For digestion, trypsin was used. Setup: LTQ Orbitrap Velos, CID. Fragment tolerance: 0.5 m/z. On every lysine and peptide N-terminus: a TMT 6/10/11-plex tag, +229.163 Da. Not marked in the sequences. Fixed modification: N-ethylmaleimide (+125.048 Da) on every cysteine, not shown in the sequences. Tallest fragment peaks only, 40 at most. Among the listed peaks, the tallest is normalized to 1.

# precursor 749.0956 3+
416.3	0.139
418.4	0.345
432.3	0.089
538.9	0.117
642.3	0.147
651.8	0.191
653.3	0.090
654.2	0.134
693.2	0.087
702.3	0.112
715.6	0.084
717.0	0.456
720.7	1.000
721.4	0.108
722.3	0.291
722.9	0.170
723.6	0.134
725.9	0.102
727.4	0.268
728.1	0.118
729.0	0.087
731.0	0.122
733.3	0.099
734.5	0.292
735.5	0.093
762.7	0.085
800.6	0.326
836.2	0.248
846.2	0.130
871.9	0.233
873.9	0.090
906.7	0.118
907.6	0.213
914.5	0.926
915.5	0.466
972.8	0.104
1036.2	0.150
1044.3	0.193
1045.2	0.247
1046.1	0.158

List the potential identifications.
ADLIVTTPEKWDGVSR
ID confidence: almost certain, 99%

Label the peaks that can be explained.
b12 2+ 914.5
y4 418.4
y9 2+ 651.8
b15 2+ 1036.2
b4 642.3
b2 416.3
y7 2+ 538.9
y10 2+ or y6-NH3 702.3